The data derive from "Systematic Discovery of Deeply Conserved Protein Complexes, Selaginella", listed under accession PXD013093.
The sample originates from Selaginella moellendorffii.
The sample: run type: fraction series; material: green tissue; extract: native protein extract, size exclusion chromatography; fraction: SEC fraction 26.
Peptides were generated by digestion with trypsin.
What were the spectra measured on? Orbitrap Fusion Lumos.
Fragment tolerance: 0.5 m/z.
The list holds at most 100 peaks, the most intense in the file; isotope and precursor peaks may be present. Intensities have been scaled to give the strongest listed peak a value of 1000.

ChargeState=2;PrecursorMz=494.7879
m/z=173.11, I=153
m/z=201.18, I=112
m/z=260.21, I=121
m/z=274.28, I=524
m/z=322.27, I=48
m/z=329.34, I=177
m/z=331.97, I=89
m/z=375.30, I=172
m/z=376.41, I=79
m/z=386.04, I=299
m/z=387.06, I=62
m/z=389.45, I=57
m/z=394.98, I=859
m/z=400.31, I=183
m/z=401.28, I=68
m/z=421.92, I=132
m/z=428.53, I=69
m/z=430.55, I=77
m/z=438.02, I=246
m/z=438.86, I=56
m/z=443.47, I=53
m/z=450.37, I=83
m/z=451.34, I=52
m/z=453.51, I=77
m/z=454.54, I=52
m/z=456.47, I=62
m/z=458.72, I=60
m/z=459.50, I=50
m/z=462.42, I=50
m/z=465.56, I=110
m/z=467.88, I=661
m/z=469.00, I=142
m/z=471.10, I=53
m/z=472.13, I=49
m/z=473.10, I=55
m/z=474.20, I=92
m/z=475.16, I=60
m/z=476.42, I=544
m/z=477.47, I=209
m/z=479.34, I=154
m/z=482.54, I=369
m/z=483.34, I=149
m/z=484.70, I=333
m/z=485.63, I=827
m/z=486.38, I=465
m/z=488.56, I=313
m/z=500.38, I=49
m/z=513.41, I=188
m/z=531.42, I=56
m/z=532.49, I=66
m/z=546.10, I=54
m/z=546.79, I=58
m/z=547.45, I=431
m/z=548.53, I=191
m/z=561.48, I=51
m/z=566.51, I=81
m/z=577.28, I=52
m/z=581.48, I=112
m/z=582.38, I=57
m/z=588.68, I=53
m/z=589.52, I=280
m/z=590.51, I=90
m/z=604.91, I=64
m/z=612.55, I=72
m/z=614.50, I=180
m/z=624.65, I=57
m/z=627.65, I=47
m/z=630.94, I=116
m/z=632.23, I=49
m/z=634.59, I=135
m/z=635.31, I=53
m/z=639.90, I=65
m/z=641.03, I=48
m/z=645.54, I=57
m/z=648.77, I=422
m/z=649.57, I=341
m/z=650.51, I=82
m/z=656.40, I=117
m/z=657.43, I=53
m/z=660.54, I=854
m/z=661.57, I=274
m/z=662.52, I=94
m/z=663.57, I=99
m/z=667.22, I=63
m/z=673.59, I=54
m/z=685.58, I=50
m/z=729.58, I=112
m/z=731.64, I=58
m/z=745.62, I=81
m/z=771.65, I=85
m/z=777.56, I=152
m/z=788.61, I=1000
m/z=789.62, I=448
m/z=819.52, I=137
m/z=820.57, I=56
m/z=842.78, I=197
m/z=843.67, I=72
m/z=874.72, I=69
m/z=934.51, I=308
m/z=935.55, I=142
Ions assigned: y2 = 260.21 | y3 = 375.30 | y4 = 476.42 | y5 = 589.52 | y6 = 660.54 | y7 = 788.61 | y7++ = 394.98 | b2 = 201.18 | b3 = 329.34 | b4 = 400.31 | b5 = 513.41 | b6 = 614.50 | b7 = 729.58 | p-H2O++ = 485.63 | b4 13C = 401.28 | y4 13C = 477.47 | y5 13C = 590.51 | y6 13C = 661.57 | y7 13C = 789.62
Best hit: SLQAITDIK, firm, 99%
Elemental formula: C43H77N11O15; Monoisotopic mass: 987.5601 Da; Precursor error: +1.2 ppm; Explained intensity: 40%; Cleavages seen: 6 of 8